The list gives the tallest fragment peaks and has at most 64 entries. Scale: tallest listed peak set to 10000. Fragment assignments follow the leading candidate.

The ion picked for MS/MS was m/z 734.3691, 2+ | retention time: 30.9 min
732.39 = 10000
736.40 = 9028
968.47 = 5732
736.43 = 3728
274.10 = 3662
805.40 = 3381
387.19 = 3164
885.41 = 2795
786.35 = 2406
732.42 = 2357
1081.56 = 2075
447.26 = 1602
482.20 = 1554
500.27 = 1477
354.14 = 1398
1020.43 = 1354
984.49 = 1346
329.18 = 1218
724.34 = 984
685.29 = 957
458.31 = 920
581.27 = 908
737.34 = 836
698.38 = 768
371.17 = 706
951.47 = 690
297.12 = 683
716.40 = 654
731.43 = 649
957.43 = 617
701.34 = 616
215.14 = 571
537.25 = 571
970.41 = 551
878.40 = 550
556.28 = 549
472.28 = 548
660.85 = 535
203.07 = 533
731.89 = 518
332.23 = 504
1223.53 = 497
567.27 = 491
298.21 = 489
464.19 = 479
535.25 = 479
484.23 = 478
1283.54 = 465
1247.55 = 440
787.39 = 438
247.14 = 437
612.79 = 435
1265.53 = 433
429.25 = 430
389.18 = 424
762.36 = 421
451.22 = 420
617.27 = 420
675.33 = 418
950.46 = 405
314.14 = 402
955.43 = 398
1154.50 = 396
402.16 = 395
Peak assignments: 968.47 = y9; 274.10 = b3; 805.40 = y8; 387.19 = b4; 1081.56 = y10; 447.26 = y4; 500.27 = b5; 472.28 = a5; 203.07 = b2; 332.23 = y3; 298.21 = int ALL; 787.39 = y8-H2O; 429.25 = y4-H2O; 950.46 = y9-H2O
Best candidate: SDALLYGSVDN(deam)GKK 98%
Modifications: deamidation on N11
Formula: C63H102N16O24
Monoisotopic mass: 1466.7253 Da
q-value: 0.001
Order taken from the database: S1-D2, G7-D10, G12-K14

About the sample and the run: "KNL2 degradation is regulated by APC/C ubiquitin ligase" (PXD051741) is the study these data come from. Source species: Arabidopsis thaliana. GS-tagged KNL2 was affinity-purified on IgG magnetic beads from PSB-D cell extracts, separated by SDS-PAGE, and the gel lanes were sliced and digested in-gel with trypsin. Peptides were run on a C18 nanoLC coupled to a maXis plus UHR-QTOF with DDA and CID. Conditions of this sample: extract: IgG bead affinity purification, in-gel tryptic digest. The enzyme used for digestion was trypsin. Instrument for these spectra: maXis.